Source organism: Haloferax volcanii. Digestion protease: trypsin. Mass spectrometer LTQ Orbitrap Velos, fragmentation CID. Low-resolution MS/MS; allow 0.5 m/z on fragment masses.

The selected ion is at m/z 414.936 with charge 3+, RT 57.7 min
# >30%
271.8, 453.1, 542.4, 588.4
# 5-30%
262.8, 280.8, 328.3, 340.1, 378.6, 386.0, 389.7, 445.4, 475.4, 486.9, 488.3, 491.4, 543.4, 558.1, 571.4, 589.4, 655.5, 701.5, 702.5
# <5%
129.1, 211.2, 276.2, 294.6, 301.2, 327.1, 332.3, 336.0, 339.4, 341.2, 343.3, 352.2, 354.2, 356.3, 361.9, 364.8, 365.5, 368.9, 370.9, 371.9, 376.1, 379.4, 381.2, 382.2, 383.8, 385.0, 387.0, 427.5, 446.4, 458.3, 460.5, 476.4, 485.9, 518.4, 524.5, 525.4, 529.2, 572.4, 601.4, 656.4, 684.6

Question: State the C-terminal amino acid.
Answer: Lysine (K).

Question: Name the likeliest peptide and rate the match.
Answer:
1. KFQAILPLKGK (99%)

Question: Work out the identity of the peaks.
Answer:
332.3 → y3 +KGK
445.4 → y4 +L
542.4 → y5 +P
271.8 → y5++
655.5 → y6 +L
328.3 → y6++
280.8 → y8+++ +AI
558.1 → y10++ +FQ
276.2 → b2 +KF
475.4 → b4 +QA
588.4 → b5 +I
701.5 → b6 +L
458.3 → b4-NH3
571.4 → b5-NH3
446.4 → y4 M+1
476.4 → b4 M+1
543.4 → y5 M+1
572.4 → b5-NH3 M+1
589.4 → b5 M+1
656.4 → y6 M+1